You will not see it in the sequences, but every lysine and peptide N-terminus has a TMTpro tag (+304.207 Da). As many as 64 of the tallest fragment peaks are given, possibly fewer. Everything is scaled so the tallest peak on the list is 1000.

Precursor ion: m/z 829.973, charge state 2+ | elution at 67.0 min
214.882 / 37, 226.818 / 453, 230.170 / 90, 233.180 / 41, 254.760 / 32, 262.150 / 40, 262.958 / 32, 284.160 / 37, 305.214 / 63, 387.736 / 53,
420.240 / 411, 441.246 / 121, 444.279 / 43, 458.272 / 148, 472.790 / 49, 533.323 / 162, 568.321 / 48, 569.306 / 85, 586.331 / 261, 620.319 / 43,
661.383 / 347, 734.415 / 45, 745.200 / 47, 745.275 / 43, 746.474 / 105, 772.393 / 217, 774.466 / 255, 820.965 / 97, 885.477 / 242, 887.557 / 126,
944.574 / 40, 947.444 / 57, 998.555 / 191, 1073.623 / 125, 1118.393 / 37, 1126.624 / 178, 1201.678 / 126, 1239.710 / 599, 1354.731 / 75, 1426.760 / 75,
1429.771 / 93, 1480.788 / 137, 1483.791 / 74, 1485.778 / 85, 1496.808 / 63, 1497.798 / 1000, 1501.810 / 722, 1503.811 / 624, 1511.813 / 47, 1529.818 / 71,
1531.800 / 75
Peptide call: DLQILGEQPVSR, 99%
Modifications: only the fixed ones; Calculated mass: 1657.9324 Da; Share of listed intensity explained: 49%; Cleavages seen: 9 of 11; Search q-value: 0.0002; Protein's organism: Bdellovibrio bacteriovorus; Measured neutral mass: 1657.931 Da; Order taken from the database: P9-V10, S11-R12
Assigned peaks:
214.882 / 37 [n/a], 226.818 / 453 [n/a], 230.170 / 90 [n/a], 233.180 / 41 [n/a], 254.760 / 32 [n/a], 262.150 / 40 [y2], 262.958 / 32 [n/a], 284.160 / 37 [int PVS], 305.214 / 63 [whole tag], 387.736 / 53 [n/a],
420.240 / 411 [b1], 441.246 / 121 [y4-NH3], 444.279 / 43 [n/a], 458.272 / 148 [y4], 472.790 / 49 [n/a], 533.323 / 162 [b2], 568.321 / 48 [y5-H2O], 569.306 / 85 [y5-NH3], 586.331 / 261 [y5], 620.319 / 43 [n/a],
661.383 / 347 [b3], 734.415 / 45 [n/a], 745.200 / 47 [n/a], 745.275 / 43 [n/a], 746.474 / 105 [a4], 772.393 / 217 [y7], 774.466 / 255 [b4], 820.965 / 97 [parent-H2O(2+)], 885.477 / 242 [y8], 887.557 / 126 [b5],
944.574 / 40 [b6], 947.444 / 57 [n/a], 998.555 / 191 [y9], 1073.623 / 125 [b7], 1118.393 / 37 [n/a], 1126.624 / 178 [y10], 1201.678 / 126 [b8], 1239.710 / 599 [y11], 1354.731 / 75 [n/a], 1426.760 / 75 [n/a],
1429.771 / 93 [n/a], 1480.788 / 137 [n/a], 1483.791 / 74 [n/a], 1485.778 / 85 [n/a], 1496.808 / 63 [n/a], 1497.798 / 1000 [n/a], 1501.810 / 722 [n/a], 1503.811 / 624 [n/a], 1511.813 / 47 [n/a], 1529.818 / 71 [n/a],
1531.800 / 75 [n/a]

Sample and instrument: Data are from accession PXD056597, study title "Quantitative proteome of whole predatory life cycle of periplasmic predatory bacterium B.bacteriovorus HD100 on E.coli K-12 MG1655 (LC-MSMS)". Biological source: Bdellovibrio bacteriovorus HD100. The sample: strain: HD100 and K-12 MG1655; material: cell pellet; genotype: wild type; medium: Ca/HEPES buffer. Digestion protease: trypsin. Acquired on Orbitrap Fusion Lumos.